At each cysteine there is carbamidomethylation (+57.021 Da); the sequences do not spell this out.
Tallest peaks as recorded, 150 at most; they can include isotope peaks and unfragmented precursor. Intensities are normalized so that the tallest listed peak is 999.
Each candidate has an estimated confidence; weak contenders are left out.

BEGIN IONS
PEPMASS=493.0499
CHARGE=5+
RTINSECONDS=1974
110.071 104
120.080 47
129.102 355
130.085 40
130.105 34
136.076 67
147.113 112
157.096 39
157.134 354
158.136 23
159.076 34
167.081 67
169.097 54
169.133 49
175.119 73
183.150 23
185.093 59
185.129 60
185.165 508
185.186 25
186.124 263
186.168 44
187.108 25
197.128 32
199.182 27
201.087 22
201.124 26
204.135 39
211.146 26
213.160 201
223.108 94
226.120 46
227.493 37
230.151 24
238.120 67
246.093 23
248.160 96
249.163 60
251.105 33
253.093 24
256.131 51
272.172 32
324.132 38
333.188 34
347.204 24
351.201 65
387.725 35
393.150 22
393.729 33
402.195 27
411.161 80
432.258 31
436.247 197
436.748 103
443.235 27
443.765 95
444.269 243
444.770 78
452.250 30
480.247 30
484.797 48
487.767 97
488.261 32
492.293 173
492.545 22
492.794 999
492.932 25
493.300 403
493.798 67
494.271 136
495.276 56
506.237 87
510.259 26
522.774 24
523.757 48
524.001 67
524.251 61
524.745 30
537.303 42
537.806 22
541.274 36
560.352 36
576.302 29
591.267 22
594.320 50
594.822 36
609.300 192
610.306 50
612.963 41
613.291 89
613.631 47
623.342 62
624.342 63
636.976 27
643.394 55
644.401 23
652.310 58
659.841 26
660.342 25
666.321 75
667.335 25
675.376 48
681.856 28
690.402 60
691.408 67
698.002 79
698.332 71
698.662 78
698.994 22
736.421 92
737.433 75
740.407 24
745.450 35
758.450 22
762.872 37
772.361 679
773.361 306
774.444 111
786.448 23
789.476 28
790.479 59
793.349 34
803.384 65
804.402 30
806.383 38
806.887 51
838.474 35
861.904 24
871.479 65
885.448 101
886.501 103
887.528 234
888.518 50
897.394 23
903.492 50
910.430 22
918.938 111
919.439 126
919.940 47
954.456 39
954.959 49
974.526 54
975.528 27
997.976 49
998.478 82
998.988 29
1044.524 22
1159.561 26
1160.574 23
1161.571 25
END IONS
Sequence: AIGKPSAPQSHEVDLQHWEFGK
Match confidence: 99%
Not ruled out: nothing close
Modified residues: none; Bonds covered: 15 of 21; Protein: Tankyrase 1 binding protein 1 (TNKS1BP1, A0A3Q1N4H7); Location: 928-949; Taxon: Bos taurus; Stretches of unproven order: A1-I2, G3-K4, P8-Q9, H11-V13, L15-Q16
Ion assignments: 147.113 (y1 +K); 204.135 (y2 +G); 351.201 (y3 +F); 480.247 (y4 +E); 666.321 (y5 +W); 803.384 (y6 +H); 402.195 (y6²⁺); 1044.524 (y8 +LQ); 522.774 (y8²⁺); 1159.561 (y9 +D); 762.872 (y12²⁺ +HEV); 806.383 (y13²⁺ +S); 918.938 (y15²⁺ +PQ); 612.963 (y15³⁺); 954.456 (y16²⁺ +A); 997.976 (y17²⁺ +S); 698.002 (y18³⁺ +P); 185.129 (b2 +AI); 129.102 (y1-H2O); 130.085 (y1-NH3); 186.124 (y2-H2O); 187.108 (y2-NH3); 861.904 (y14-NH3²⁺); 910.430 (y15-NH3²⁺); 537.303 (b6-NH3); 157.134 (a2); 110.071 (H immonium); 120.080 (F immonium); 130.105 (y1-H2O isotope); 158.136 (a2 isotope); 698.332 (y18³⁺ isotope); 698.662 (y18³⁺ 2nd isotope); 698.994 (y18³⁺ 3rd isotope); 806.887 (y13²⁺ isotope); 919.439 (y15²⁺ isotope); 919.940 (y15²⁺ 2nd isotope); 954.959 (y16²⁺ isotope); 998.478 (y17²⁺ isotope); 998.988 (y17²⁺ 2nd isotope); 1160.574 (y9 isotope); 1161.571 (y9 2nd isotope)

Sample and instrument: Sample organism: Bos taurus. Conditions of this sample: strain: Holstein; material: rumen epithelium. Protease for the digest: trypsin. Instrument and fragmentation method: Q Exactive HF, HCD.